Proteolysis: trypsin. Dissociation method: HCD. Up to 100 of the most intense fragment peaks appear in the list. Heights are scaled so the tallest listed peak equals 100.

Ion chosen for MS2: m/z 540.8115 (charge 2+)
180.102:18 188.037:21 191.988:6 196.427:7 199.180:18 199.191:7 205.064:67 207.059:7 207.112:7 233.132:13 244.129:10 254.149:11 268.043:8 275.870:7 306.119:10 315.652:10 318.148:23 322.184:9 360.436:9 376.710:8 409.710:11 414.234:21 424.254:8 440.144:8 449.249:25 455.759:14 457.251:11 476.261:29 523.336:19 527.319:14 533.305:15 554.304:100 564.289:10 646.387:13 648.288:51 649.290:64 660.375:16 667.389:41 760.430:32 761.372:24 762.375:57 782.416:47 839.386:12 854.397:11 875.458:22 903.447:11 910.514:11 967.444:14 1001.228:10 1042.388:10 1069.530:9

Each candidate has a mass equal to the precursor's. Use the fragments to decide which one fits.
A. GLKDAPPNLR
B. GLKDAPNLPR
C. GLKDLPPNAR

GLKDLPPNAR, candidate C. The b and y ions that match come to 5 for A, 5 for B and 8 for C.

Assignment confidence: 99%
Peak assignments: y5 554.304, y7 782.416, y6 667.389, b4 414.234, b5 527.319, y8++ 455.759, y8 910.514, y4 457.251